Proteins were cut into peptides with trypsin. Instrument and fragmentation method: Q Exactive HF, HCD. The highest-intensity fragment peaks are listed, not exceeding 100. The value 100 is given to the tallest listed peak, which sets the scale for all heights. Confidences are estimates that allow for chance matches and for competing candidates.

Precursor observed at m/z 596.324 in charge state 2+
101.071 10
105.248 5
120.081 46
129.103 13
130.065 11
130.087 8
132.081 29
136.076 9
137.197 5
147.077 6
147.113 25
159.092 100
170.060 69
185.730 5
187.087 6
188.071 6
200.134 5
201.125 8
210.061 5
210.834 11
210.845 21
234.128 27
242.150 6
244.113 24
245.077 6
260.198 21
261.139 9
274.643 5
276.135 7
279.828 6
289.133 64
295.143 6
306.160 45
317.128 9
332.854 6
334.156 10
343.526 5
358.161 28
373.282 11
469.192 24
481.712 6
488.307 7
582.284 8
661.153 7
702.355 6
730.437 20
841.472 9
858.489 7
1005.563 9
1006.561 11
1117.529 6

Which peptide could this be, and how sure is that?
WFQLEDLIK
Est. probability: 99%

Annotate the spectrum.
imm. Q 101.07, imm. F 120.08, y1-H2O 129.10, y1-NH3 130.09, y1 147.11, imm. W 159.09, y2 260.20, a2 306.16, b2 334.16, LED internal 358.16, y3 373.28, y4 488.31, y6 730.44, y7-NH3 841.47, y7 858.49, y8 1005.56, y8 M+1 1006.56

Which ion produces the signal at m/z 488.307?
m/z 488.307 = y4; the last 4 residues (DLIK), charge 1+.

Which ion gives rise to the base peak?
Assignment for m/z 159.092: imm. W, i.e. the immonium ion of tryptophan.

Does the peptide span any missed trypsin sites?
Missed sites: 0.

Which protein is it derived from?
Nesprin-1 (SYNE1, Q8NF91), residues 4325 to 4333.